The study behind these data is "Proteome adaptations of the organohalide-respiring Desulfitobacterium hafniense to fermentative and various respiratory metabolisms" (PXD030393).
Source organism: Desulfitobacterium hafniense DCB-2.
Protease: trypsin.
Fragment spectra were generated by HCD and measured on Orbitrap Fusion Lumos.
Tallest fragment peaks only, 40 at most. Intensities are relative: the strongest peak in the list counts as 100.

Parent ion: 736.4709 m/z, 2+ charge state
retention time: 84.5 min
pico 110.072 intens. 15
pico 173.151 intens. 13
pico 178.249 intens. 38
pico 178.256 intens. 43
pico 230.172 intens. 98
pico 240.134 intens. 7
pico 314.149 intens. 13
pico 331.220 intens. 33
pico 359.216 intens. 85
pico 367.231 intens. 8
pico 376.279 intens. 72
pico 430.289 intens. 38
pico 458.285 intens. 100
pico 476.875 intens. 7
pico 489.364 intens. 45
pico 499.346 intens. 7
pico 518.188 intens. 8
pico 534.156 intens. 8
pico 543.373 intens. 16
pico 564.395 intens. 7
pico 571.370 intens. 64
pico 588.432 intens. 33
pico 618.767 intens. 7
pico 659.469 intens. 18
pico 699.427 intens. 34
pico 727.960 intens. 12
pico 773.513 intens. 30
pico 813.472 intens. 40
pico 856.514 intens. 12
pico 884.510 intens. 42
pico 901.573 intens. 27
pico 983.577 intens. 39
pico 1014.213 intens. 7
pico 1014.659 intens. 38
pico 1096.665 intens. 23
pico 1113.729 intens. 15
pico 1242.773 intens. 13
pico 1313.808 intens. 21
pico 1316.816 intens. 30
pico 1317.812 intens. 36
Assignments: 458.29 is b2, 230.17 is whole tag, 359.22 is b1, 376.28 is y1, 571.37 is b3, 489.36 is y2, 884.51 is b6, 813.47 is b5, 983.58 is b7, 430.29 is a2, 1014.66 is y7, 699.43 is b4, 331.22 is a1, 588.43 is y3, 773.51 is y5, 901.57 is y6, 1096.67 is b8, 659.47 is y4, 543.37 is a3, 1113.73 is y8, 314.15 is QNA internal, 727.96 is prec-NH3^2+, 856.51 is a6
Shortlist:
1) (+229.16)-EVIQNAVLK(+229.16), 99%
Modified residues: a TMT 6/10/11-plex tag on the N-terminus and a TMT 6/10/11-plex tag on K9
Chemical formula: C61[13C]8H120N14[15N]2O18
Calculated monoisotopic mass: 1470.9176 Da
Error: +6.6 ppm
Protein: Putative septation protein SpoVG (spoVG, B8FY54)
Neutral mass: 1470.927 Da
Order taken from the database: none